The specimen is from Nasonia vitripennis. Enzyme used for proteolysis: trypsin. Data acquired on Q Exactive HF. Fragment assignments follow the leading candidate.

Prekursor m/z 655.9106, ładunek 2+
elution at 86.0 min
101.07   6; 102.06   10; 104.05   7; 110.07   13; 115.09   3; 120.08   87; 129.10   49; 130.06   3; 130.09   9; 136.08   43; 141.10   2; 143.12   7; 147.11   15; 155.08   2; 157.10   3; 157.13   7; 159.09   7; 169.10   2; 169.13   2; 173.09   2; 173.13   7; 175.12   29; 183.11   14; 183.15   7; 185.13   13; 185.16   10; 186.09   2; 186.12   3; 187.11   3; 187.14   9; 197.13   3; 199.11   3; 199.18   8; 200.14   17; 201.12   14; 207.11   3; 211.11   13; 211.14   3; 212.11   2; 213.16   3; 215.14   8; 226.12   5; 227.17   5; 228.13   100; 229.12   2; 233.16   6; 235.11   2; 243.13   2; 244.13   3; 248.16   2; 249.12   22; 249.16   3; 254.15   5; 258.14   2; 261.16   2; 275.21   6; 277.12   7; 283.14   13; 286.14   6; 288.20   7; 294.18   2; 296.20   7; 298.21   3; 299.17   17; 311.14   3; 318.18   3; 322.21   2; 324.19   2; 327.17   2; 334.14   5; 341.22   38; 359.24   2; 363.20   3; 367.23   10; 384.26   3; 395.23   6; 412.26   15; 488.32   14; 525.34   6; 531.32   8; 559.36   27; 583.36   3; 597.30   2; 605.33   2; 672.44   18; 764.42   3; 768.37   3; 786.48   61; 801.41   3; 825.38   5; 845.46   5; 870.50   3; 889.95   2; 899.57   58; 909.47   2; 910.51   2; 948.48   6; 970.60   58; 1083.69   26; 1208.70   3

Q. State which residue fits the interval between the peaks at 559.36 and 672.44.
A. The gap comes to 113.08. The residue that fits is leucine or isoleucine (L/I), residue mass 113.08.

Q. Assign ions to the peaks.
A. 175.12 y1 +R, 288.20 y2 +I, 488.32 y4 +SL, 559.36 y5 +A, 672.44 y6 +L, 786.48 y7 +N, 899.57 y8 +L, 970.60 y9 +A, 1083.69 y10 +L, 228.13 b2 +LN, 341.22 b3 +L, 412.26 b4 +A, 525.34 b5 +L, 384.26 y3-NH3, 211.11 b2-NH3, 324.19 b3-NH3, 395.23 b4-NH3, 200.14 a2, 157.13 internal LA-CO, 173.13 internal SL-CO, 183.11 internal SL-H2O, 185.13 internal LA, 199.18 internal LI-CO, 201.12 internal SL, 227.17 internal LI, 298.21 internal LAL, 299.17 internal NLA

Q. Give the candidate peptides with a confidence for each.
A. LNLALNLASLIR
P(correct): 0.99
Also possible: none found

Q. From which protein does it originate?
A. Rab GTPase-activating protein 1 (A0A7M7M1L7), residues 481 to 492; it is shared, with other genes numbering 1.